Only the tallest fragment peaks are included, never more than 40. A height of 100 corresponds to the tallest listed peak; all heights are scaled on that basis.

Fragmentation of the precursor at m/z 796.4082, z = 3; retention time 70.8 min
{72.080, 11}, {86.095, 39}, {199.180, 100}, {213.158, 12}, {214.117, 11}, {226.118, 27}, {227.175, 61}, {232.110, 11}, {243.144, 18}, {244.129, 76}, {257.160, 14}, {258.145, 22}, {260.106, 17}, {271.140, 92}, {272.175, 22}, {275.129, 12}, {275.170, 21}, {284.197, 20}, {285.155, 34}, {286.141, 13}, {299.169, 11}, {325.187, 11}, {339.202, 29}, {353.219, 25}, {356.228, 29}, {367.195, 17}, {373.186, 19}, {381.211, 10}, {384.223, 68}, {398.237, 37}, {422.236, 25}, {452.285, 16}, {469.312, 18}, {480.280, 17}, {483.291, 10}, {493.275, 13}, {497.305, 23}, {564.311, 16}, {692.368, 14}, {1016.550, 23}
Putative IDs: {"LLGNVLVC[+57.0215]VLAHHFGHDFNPQ": "very likely, 90%"}
Modified residues: carbamidomethylation on C8
Chemical formula: C109H163N31O28S
Calculated monoisotopic mass: 2386.2005 Da
Mass error: +1.0 ppm
Bond coverage: 5 of 20
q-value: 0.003
Neutral mass: 2386.203 Da
Order taken from the database: L6-N19, P20-Q21
Ion assignments: a2 = 199.180, int. GNV = 271.140, y2 = 244.129, int. LGNV = 384.223, b2 = 227.175, imm(L/I) = 86.095, b4 = 398.237, int. LGN = 285.155, y2-H2O = 226.118, b5 = 497.305, b3 = 284.197, a5 = 469.312, b5-NH3 = 480.280, imm(V) = 72.080, b4-NH3 = 381.211

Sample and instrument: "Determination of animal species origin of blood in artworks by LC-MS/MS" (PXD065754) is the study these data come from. The protein sample was treated with trypsin for digestion. Mass spectrometer used: timsTOF HT.